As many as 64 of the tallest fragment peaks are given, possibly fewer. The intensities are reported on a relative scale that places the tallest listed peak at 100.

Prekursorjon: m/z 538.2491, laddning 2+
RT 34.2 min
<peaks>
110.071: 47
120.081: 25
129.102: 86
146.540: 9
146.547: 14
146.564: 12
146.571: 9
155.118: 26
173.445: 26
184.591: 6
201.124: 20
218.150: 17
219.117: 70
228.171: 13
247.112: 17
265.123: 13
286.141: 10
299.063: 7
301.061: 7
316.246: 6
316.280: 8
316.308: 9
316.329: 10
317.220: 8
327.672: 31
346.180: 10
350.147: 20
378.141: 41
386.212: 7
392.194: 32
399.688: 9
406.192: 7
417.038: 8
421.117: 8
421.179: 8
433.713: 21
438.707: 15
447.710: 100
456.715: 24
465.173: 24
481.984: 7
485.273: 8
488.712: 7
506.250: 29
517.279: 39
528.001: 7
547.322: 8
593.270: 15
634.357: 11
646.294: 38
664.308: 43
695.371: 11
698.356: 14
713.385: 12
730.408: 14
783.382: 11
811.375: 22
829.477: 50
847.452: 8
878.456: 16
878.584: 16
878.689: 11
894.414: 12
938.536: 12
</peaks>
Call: (-17.03)-QEHSKAFM(+15.99)V, probability 99%
Modified residues: cyclisation to pyroglutamate on the N-terminus and oxidation on M8
Calculated mass: 1074.4804 Da
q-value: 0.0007
Precursor neutral mass: 1074.484 Da
Residues whose order the peaks leave open: Q1-H3, M8-V9
Assignments:
<peaks>
110.071: 47 imm(H)
120.081: 25 imm(F)
129.102: 86 unknown
146.540: 9 unknown
146.547: 14 unknown
146.564: 12 unknown
146.571: 9 unknown
155.118: 26 unknown
173.445: 26 unknown
184.591: 6 unknown
201.124: 20 y2-CH4SO
218.150: 17 unknown
219.117: 70 unknown
228.171: 13 unknown
247.112: 17 y2-H2O
265.123: 13 y2
286.141: 10 unknown
299.063: 7 unknown
301.061: 7 unknown
316.246: 6 unknown
316.280: 8 unknown
316.308: 9 unknown
316.329: 10 unknown
317.220: 8 unknown
327.672: 31 unknown
346.180: 10 unknown
350.147: 20 a3
378.141: 41 b3
386.212: 7 unknown
392.194: 32 unknown
399.688: 9 unknown
406.192: 7 b7²⁺
417.038: 8 unknown
421.117: 8 unknown
421.179: 8 unknown
433.713: 21 unknown
438.707: 15 unknown
447.710: 100 unknown
456.715: 24 unknown
465.173: 24 b4
481.984: 7 unknown
485.273: 8 unknown
488.712: 7 unknown
506.250: 29 prec-CH4SO²⁺
517.279: 39 unknown
528.001: 7 unknown
547.322: 8 y5-CH4SO
593.270: 15 b5
634.357: 11 y6-CH4SO
646.294: 38 b6-H2O
664.308: 43 b6
695.371: 11 unknown
698.356: 14 y6
713.385: 12 unknown
730.408: 14 unknown
783.382: 11 a7
811.375: 22 b7
829.477: 50 unknown
847.452: 8 unknown
878.456: 16 unknown
878.584: 16 unknown
878.689: 11 unknown
894.414: 12 b8-CH4SO
938.536: 12 unknown
</peaks>

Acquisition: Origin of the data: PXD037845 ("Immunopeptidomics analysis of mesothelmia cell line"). Species of origin: Homo sapiens. No protease was added before measurement. Instrument for these spectra: Orbitrap Fusion.